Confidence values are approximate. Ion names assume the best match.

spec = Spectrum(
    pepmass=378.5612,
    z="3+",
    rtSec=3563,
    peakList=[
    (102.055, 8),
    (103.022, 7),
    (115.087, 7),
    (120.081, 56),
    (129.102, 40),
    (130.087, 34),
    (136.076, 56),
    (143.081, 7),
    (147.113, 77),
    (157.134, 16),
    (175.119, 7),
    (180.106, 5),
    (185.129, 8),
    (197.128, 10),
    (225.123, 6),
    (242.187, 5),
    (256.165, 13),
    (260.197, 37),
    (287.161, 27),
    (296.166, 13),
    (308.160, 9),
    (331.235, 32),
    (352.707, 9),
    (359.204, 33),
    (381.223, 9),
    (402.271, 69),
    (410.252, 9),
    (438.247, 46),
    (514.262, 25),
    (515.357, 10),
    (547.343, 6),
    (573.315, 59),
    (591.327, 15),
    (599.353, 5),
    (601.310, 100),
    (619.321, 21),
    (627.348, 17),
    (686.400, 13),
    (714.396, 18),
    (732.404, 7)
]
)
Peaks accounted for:
- y1, 147.11
- y2, 260.20
- y3, 331.24
- y4, 402.27
- y5, 515.36
- b5, 619.32
- b6, 732.40
- y1-18, 129.10
- y1-17, 130.09
- y2-18, 242.19
- b2-18, 225.12
- b3-18, 381.22
- b4-18, 438.25
- b5-18, 601.31
- b6-18, 714.40
- a1, 102.06
- a5, 591.33
- int(AA-28), 115.09
- int(AA), 143.08
- int(LA-28), 157.13
- int(LA), 185.13
- int(LAA), 256.17
- imm(Y), 136.08
Proposed sequence: ELRGYLAAIK, 99%
PTMs: none | Chemical formula: C52H88N14O14 | Matched intensity: 67% | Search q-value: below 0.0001 | Order not shown by the fragments: E1-Y5

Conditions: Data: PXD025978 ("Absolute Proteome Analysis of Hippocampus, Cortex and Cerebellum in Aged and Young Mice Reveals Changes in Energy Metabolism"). Biological source: Mus musculus. Digestion was done with trypsin. Acquisition details: instrument Q Exactive HF, fragmentation HCD.